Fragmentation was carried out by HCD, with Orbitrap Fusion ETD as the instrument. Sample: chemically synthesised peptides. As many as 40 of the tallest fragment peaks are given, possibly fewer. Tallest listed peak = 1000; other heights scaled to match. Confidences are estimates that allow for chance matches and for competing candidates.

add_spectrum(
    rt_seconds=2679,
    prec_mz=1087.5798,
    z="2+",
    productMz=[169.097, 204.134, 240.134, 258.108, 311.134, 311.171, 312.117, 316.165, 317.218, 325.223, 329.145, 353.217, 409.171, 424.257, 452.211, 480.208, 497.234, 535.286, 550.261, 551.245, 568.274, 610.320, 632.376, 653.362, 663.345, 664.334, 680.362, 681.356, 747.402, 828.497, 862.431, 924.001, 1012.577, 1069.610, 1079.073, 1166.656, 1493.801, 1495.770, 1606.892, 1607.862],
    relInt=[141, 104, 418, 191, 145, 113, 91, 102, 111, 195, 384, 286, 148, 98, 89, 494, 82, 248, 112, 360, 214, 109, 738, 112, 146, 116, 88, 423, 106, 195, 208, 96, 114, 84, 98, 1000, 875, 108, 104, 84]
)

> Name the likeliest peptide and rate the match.
QEAPAALPTEPGPSPVPAFLGK
Confidence in the match: secure

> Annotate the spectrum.
1166.656	y12
1493.801	y15
632.376	y6
480.208	b5-NH3
681.356	b7
240.134	internal APA
329.145	b3
551.245	b6-NH3
353.217	internal PAAL
535.286	internal PGPSPV
568.274	b6
862.431	b9-NH3
828.497	y8
258.108	b2
409.171	b4-NH3
663.345	b7-H2O
311.134	b3-H2O
169.097	internal AP
664.334	b7-NH3
1012.577	y10
311.171	internal APAA
653.362	a7
550.261	b6-H2O
317.218	y3
747.402	y15++
1606.892	y16
204.134	y2
316.165	internal PAF
1079.073	prec-NH3++
312.117	b3-NH3
1069.610	y11
497.234	b5